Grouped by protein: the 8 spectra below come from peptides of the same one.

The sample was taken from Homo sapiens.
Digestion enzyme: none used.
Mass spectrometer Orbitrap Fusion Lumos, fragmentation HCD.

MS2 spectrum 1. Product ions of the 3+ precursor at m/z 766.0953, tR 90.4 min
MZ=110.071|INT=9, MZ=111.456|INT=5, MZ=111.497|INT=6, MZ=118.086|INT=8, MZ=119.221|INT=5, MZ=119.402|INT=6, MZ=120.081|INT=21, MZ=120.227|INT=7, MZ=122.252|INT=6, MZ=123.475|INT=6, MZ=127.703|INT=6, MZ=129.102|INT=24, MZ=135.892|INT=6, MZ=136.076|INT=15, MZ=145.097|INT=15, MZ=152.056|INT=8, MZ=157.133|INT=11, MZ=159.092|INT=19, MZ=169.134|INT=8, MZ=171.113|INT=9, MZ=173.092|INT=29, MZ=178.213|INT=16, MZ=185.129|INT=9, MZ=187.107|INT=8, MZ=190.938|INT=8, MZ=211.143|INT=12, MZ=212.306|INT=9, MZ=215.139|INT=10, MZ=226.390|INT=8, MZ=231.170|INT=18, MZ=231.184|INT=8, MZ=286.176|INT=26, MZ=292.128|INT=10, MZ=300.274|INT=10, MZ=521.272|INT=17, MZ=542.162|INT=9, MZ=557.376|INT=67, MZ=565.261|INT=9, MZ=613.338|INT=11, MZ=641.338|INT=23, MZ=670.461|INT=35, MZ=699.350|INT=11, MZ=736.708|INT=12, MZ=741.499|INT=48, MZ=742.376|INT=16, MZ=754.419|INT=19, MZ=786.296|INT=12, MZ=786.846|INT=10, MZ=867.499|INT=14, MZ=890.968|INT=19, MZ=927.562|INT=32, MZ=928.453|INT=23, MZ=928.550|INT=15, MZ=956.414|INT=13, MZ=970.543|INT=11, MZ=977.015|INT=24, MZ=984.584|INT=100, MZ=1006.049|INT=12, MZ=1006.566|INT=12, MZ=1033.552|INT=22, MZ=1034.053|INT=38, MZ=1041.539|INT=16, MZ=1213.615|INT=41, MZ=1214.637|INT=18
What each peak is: 118.09: y1; 231.17: y2; 557.38: y5; 670.46: y6; 741.50: y7; 927.56: y9; 984.58: y10; 1006.05: y19^2+; 173.09: b2; 286.18: b3; 1213.62: b11; 977.02: b19^2+; 1033.55: b20^2+; 145.10: a2; 157.13: AL-CO internal; 171.11: LG internal; 185.13: AL internal; 159.09: imm W; 1034.05: b20^2+ M+1
What it could be:
* TALWGKVNVDEVGGEALGRLLV 99%

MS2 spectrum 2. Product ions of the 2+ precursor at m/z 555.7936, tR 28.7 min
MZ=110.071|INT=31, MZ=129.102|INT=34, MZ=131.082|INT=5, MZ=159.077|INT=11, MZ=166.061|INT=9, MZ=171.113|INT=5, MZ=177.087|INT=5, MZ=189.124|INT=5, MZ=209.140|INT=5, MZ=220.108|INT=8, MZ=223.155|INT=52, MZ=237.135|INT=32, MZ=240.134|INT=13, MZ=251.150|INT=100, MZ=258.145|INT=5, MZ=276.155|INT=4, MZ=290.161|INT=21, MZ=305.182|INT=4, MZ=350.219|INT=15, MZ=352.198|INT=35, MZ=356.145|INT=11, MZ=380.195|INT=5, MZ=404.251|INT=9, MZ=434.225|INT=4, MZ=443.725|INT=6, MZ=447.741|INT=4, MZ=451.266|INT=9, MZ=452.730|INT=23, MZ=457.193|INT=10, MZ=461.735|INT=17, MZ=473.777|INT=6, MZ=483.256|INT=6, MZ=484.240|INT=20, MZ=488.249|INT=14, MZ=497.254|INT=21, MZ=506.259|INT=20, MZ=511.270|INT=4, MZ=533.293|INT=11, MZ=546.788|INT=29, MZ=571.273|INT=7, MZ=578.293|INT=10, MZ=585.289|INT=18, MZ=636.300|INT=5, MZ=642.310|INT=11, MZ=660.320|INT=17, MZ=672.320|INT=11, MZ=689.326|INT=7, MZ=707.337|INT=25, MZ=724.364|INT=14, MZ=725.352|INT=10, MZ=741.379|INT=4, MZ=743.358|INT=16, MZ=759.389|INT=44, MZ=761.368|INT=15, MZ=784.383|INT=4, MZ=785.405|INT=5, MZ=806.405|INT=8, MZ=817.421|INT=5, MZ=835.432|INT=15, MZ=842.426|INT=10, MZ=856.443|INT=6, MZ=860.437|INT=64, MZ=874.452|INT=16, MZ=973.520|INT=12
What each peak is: 189.12: y2; 276.16: y3; 404.25: y4; 533.29: y5; 759.39: y7; 380.20: y7^2+; 860.44: y8; 973.52: y9; 251.15: b2; 352.20: b3; 578.29: b5; 707.34: b6; 835.43: b7; 461.74: b8^2+; 497.25: b9^2+; 171.11: y2-H2O; 258.15: y3-H2O; 741.38: y7-H2O; 842.43: y8-H2O; 689.33: b6-H2O; 817.42: b7-H2O; 452.73: b8-H2O^2+; 488.25: b9-H2O^2+; 223.16: a2; 546.79: precursor-H2O^2+; 131.08: SA-CO internal; 159.08: SA internal; 356.15: PEE internal; 457.19: TPEE internal; 484.24: PEEK internal; 571.27: PEEKS internal; 642.31: PEEKSA internal; 110.07: imm H
What it could be:
* HLTPEEKSAV 99%

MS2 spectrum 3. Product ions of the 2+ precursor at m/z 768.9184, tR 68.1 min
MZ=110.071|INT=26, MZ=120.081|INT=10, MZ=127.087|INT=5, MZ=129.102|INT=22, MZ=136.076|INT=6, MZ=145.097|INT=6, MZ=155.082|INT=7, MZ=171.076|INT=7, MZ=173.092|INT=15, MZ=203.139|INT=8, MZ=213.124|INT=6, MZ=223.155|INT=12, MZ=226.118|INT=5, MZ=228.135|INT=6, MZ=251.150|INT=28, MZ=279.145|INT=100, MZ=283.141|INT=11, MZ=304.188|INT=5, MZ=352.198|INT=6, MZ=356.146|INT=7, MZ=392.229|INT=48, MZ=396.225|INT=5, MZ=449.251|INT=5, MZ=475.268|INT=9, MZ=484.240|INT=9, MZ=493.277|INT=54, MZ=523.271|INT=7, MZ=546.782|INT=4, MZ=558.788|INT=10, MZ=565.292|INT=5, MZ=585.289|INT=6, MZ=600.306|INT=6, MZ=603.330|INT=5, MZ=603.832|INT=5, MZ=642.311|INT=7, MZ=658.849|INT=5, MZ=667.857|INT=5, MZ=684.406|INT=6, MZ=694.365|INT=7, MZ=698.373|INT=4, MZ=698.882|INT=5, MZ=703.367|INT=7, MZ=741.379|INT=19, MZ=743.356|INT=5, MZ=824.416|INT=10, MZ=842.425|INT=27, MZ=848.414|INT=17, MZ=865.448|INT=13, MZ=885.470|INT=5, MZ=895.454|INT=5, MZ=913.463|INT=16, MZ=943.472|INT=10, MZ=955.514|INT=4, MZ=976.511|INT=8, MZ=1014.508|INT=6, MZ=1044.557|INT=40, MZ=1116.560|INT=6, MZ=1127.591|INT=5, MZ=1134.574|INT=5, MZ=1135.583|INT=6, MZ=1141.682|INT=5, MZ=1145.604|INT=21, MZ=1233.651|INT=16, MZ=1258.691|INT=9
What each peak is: 203.14: y2; 304.19: y3; 1044.56: y10; 1145.60: y11; 1258.69: y12; 698.37: y13^2+; 279.15: b2; 392.23: b3; 493.28: b4; 848.41: b7; 976.51: b8; 1134.57: b10; 1233.65: b11; 667.86: b12^2+; 703.37: b13^2+; 1127.59: y11-H2O; 475.27: b4-H2O; 523.27: b9-H2O^2+; 1116.56: b10-H2O; 558.79: b10-H2O^2+; 658.85: b12-H2O^2+; 694.37: b13-H2O^2+; 251.15: a2; 145.10: TA-CO internal; 155.08: TA-H2O internal; 173.09: TA internal; 352.20: HLT internal; 356.15: PEE internal; 449.25: HLTP internal; 484.24: PEEK internal; 642.31: PEEKSA internal; 110.07: imm H; 1135.58: b10 M+1
What it could be:
* (+42.01)-VHLTPEEKSAVTAL 99%

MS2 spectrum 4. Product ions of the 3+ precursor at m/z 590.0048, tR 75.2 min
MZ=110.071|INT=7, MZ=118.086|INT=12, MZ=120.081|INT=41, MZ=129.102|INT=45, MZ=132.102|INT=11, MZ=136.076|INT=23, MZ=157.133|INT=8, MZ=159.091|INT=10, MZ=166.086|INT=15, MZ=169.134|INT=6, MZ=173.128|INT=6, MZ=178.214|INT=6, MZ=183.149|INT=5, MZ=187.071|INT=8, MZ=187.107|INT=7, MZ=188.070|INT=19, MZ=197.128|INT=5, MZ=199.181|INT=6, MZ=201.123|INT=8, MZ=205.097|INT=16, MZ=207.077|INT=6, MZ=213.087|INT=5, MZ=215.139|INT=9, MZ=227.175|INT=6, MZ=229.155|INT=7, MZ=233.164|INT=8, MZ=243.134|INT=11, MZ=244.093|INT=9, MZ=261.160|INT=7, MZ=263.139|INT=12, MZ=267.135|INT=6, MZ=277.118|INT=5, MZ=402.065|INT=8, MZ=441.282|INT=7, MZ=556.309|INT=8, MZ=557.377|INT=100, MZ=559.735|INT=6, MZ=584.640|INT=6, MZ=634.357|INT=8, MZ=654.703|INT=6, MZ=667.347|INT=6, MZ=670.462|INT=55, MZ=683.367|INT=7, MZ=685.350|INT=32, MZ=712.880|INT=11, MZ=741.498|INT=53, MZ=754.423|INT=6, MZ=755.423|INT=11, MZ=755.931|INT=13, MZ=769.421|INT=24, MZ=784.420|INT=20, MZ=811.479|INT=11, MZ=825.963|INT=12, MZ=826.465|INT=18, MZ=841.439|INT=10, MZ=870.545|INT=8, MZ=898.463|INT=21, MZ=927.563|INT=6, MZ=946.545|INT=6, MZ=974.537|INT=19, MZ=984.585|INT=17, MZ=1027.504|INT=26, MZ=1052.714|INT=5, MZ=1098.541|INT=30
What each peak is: 118.09: y1; 557.38: y5; 670.46: y6; 741.50: y7; 870.55: y8; 927.56: y9; 984.59: y10; 441.28: b4; 556.31: b5; 685.35: b6; 784.42: b7; 841.44: b8; 898.46: b9; 1027.50: b10; 1098.54: b11; 712.88: b14^2+; 769.42: b15^2+; 825.96: b16^2+; 667.35: b6-H2O; 187.07: GE internal; 199.18: LL-CO internal; 227.18: LL internal; 244.09: GGE internal; 826.47: b16^2+ M+1
What it could be:
* KVNVDEVGGEALGRLLV 99%

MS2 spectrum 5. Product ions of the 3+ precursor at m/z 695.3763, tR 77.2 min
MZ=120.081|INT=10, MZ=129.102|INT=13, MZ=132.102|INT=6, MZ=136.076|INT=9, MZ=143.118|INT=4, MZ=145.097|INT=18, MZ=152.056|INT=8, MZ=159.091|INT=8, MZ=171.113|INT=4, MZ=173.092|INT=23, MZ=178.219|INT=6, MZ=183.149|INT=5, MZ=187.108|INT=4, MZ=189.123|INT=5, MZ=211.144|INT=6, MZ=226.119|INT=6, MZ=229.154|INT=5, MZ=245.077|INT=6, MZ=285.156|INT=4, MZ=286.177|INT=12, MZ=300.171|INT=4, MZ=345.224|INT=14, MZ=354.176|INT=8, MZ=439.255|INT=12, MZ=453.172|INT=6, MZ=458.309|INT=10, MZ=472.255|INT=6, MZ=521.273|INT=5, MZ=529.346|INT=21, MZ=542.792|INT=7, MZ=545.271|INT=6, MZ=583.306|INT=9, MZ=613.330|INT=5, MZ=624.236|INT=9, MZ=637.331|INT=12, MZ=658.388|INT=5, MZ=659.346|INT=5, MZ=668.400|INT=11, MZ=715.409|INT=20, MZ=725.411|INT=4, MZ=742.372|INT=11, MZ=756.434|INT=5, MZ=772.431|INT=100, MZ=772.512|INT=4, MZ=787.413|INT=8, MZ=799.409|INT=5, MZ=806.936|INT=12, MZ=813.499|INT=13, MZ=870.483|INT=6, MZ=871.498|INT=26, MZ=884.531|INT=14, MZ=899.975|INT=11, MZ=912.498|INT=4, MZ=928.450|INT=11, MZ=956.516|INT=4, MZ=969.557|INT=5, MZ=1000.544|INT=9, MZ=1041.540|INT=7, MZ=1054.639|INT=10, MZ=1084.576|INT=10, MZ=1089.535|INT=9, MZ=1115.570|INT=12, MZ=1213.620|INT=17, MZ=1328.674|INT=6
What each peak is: 132.10: y1; 345.22: y3; 458.31: y4; 529.35: y5; 658.39: y6; 715.41: y7; 772.43: y8; 871.50: y9; 1000.54: y10; 1115.57: y11; 1328.67: y13; 806.94: y16^2+; 899.98: y17^2+; 956.52: y18^2+; 173.09: b2; 286.18: b3; 472.26: b4; 756.43: b7; 870.48: b8; 969.56: b9; 1084.58: b10; 542.79: b10^2+; 1213.62: b11; 145.10: a2; 143.12: LG-CO internal; 171.11: LG internal; 245.08: DE internal; 300.17: LW internal; 159.09: imm W
What it could be:
* TALWGKVNVDEVGGEALGRL 99%

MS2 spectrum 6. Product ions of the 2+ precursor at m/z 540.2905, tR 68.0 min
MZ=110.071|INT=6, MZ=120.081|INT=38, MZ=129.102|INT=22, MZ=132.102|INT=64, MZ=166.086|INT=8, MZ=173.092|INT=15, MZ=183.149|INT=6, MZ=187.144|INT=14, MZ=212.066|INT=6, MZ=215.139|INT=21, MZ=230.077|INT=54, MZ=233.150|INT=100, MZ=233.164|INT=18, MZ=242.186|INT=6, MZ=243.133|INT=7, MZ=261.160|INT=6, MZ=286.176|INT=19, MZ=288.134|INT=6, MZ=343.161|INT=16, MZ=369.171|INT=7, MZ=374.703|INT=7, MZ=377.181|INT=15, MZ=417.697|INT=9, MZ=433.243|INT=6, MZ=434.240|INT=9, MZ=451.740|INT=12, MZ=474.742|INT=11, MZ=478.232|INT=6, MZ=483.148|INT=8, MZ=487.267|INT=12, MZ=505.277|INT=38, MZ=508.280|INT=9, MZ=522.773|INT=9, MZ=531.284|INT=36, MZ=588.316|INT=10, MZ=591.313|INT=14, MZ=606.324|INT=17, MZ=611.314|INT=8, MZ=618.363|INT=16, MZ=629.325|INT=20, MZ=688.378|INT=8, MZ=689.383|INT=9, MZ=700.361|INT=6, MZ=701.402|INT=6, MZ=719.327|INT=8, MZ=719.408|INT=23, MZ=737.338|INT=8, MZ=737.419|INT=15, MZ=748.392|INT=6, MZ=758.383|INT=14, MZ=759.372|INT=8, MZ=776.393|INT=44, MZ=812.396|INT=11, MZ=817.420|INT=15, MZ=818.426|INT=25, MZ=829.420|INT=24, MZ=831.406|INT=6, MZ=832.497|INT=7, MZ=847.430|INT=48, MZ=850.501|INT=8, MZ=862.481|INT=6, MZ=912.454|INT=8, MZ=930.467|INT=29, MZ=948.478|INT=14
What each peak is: 132.10: y1; 233.15: y2; 737.42: y7; 850.50: y8; 230.08: b2; 343.16: b3; 629.33: b6; 776.39: b7; 847.43: b8; 948.48: b9; 474.74: b9^2+; 215.14: y2-H2O; 286.18: y3-H2O; 433.24: y4-H2O; 591.31: y6-H2O; 719.41: y7-H2O; 832.50: y8-H2O; 212.07: b2-H2O; 611.31: b6-H2O; 758.38: b7-H2O; 759.37: b7-NH3; 829.42: b8-H2O; 930.47: b9-H2O; 531.28: precursor-H2O^2+; 173.09: AT internal; 242.19: LK internal; 377.18: GTFA internal; 434.24: KGTF internal; 120.08: imm F
What it could be:
* DNLKGTFATL 99%

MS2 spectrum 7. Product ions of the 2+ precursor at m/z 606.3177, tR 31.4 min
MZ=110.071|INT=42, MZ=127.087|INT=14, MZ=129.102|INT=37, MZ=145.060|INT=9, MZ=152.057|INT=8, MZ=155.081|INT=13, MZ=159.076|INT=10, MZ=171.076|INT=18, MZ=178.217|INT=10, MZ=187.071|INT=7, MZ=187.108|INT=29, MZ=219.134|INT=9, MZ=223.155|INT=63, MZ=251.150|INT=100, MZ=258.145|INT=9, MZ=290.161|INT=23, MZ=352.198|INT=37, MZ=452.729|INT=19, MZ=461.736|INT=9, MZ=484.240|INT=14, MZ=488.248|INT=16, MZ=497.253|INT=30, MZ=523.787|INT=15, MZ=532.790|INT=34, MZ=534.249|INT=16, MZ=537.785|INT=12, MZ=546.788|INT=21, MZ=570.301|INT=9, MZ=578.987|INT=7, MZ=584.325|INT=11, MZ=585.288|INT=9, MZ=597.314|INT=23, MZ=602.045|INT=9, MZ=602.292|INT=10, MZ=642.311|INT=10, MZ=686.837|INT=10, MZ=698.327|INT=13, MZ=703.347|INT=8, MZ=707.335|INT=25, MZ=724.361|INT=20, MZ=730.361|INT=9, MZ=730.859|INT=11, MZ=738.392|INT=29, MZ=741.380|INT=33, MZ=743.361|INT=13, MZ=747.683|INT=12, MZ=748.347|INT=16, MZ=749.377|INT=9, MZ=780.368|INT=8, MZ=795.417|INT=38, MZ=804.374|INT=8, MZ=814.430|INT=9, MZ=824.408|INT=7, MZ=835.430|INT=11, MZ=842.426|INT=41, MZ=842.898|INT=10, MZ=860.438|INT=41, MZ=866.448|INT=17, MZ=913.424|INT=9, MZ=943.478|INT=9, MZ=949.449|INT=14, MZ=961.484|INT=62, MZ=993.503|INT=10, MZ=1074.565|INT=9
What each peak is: 219.13: y2; 860.44: y8; 961.48: y9; 1074.57: y10; 537.79: y10^2+; 251.15: b2; 352.20: b3; 707.34: b6; 835.43: b7; 461.74: b8^2+; 993.50: b9; 497.25: b9^2+; 546.79: b10^2+; 842.43: y8-H2O; 943.48: y9-H2O; 452.73: b8-H2O^2+; 488.25: b9-H2O^2+; 223.16: a2; 597.31: precursor-H2O^2+; 159.08: SA internal; 258.15: EK internal; 484.24: PEEK internal; 642.31: PEEKSA internal; 110.07: imm H
What it could be:
* HLTPEEKSAVT 99%

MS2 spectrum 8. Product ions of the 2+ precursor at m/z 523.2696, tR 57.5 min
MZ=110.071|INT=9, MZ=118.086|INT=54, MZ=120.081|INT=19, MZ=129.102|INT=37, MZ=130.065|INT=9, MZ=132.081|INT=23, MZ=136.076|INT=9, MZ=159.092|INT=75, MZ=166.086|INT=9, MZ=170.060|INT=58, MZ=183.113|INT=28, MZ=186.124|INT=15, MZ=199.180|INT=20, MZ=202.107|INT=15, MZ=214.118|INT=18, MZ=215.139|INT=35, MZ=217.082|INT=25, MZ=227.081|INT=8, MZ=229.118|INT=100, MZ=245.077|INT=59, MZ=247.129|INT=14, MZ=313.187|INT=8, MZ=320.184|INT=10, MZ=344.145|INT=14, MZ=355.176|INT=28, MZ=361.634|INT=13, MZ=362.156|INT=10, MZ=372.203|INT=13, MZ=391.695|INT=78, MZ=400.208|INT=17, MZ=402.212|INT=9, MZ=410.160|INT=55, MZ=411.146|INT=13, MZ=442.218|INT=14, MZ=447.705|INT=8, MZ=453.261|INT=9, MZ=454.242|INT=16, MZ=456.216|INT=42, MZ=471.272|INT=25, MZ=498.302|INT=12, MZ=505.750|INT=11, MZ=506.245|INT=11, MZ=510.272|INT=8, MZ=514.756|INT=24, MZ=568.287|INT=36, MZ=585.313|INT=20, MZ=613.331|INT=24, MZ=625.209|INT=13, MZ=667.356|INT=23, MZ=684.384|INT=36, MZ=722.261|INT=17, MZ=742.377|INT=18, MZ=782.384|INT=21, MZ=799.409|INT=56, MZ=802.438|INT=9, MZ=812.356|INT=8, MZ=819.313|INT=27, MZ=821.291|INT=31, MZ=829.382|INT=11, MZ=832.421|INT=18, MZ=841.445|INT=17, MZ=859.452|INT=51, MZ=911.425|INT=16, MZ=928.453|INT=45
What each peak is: 118.09: y1; 247.13: y2; 362.16: y3; 802.44: y7; 859.45: y8; 372.20: b3; 471.27: b4; 585.31: b5; 684.38: b6; 799.41: b7; 400.21: b7^2+; 928.45: b8; 229.12: y2-H2O; 344.15: y3-H2O; 841.45: y8-H2O; 355.18: b3-NH3; 453.26: b4-H2O; 454.24: b4-NH3; 568.29: b5-NH3; 667.36: b6-NH3; 782.38: b7-NH3; 391.70: b7-NH3^2+; 911.43: b8-NH3; 456.22: b8-NH3^2+; 514.76: precursor-NH3^2+; 186.12: GK internal; 214.12: VN internal; 217.08: DE-CO internal; 245.08: DE internal; 313.19: VNV internal; 159.09: imm W
What it could be:
* WGKVNVDEV 99%

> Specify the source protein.
Hemoglobin subunit beta (HBB, P68871).

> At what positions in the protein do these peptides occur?
VHLTPEEKSAVTAL (2-15), HLTPEEKSAV (3-12), HLTPEEKSAVT (3-13), TALWGKVNVDEVGGEALGRL (13-32), TALWGKVNVDEVGGEALGRLLV (13-34), WGKVNVDEV (16-24), KVNVDEVGGEALGRLLV (18-34), DNLKGTFATL (80-89).

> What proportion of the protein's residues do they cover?
29% (43 of 147 residues).